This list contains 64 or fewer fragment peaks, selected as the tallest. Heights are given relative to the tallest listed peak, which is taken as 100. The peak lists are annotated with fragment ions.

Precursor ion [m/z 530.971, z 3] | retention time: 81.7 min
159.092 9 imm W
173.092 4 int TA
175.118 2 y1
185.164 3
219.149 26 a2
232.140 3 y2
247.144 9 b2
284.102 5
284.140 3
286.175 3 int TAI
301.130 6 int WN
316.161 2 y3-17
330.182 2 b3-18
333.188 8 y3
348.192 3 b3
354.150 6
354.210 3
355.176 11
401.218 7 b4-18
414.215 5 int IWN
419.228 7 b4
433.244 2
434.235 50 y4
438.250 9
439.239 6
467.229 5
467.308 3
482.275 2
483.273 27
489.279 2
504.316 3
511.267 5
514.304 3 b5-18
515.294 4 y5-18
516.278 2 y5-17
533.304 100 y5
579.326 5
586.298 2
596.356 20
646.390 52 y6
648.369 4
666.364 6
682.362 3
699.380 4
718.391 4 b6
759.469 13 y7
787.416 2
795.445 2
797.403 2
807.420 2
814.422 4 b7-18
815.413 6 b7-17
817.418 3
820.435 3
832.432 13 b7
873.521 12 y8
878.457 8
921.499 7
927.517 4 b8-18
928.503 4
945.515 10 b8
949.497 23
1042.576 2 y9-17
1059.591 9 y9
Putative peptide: FVTAIWNLLVTTGR
Certainty: confident, 99%
Modified residues: none | Chemical formula: C75H119N19O19 | Theoretical neutral mass: 1589.8930 Da | Backbone bonds with an ion: 12 of 13 | Taxon: Mus musculus | Neutral mass: 1589.891 Da

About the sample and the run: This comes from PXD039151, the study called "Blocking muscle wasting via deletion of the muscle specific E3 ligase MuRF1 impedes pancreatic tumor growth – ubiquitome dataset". This one is from Mus musculus. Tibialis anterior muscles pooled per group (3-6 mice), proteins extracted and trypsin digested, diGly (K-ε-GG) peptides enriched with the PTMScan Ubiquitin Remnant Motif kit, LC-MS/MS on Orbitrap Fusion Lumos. Proteolysis: trypsin. Setup: Orbitrap Fusion Lumos, HCD.